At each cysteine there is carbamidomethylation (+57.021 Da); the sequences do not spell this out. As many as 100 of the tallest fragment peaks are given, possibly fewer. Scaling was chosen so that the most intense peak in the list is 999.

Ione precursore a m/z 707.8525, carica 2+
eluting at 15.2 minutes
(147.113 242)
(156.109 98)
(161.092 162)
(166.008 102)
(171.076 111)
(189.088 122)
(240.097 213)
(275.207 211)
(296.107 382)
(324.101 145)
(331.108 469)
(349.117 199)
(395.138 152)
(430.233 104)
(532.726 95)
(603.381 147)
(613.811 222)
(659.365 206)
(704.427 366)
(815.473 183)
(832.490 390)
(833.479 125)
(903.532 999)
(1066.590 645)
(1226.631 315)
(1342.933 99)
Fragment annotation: y1 147.113 | y2 275.207 | y5 603.381 | y6 704.427 | y7 832.490 | y8 903.532 | y9 1066.590 | y10 1226.631 | y10²⁺ 613.811 | b2 189.088 | b3 349.117 | y7-NH3 815.473 | b2-H2O 171.076 | b3-H2O 331.108 | a2 161.092 | int(CY-CO) 296.107 | int(CY) 324.101 | int(CYA) 395.138
Candidate sequences:
#1 STCYAQTSQIKK [99%]
Modified residues: only the fixed ones | Elemental formula: C59H99N17O21S | Calculated mass: 1413.6922 Da | Backbone bonds with an ion: 8 of 11 | Residues whose order the peaks leave open: S1-T2, S8-I10

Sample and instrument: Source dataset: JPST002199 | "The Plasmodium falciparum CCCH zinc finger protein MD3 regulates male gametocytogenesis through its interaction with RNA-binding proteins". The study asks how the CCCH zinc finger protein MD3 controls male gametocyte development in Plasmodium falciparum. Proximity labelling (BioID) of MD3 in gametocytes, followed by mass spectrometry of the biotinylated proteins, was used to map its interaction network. Sample details: organism: Plasmodium falciparum. Proteins were subjected to digestion with trypsin. Fragmentation = HCD.